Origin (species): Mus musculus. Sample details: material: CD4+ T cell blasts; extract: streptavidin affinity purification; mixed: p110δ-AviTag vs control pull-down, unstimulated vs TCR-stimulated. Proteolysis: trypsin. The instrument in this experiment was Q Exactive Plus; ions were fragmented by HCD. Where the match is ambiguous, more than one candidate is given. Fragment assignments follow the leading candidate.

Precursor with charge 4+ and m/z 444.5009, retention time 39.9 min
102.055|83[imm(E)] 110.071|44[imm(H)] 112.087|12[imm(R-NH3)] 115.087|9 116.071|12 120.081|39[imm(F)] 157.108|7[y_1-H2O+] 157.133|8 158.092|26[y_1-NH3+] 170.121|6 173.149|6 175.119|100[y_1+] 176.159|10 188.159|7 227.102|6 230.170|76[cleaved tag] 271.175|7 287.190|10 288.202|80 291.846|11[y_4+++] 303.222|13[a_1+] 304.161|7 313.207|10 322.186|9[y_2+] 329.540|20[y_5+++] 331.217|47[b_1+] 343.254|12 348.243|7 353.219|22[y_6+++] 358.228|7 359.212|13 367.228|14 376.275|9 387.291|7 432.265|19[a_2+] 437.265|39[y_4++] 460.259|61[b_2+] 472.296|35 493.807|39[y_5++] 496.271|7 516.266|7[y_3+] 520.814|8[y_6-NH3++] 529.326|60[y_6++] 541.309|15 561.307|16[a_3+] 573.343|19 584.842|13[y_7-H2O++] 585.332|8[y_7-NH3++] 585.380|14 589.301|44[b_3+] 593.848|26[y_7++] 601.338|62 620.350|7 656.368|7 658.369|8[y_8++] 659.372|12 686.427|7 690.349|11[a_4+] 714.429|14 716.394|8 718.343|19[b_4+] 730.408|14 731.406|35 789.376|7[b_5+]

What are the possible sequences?
(+229.16)-TEEEALK(+229.16)H(+57.02)FR
Assignment confidence: 90%
Not ruled out: n/a

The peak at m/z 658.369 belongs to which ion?
What appears at m/z 658.369 is y_8++, namely the last 8 residues (EEALKHFR), charge 2+.

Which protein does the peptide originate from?
Phosphatidylinositol 4,5-bisphosphate 3-kinase catalytic subunit delta isoform (Pik3cd, O35904), residues 1006 to 1015 (other genes whose proteins hold it: 1).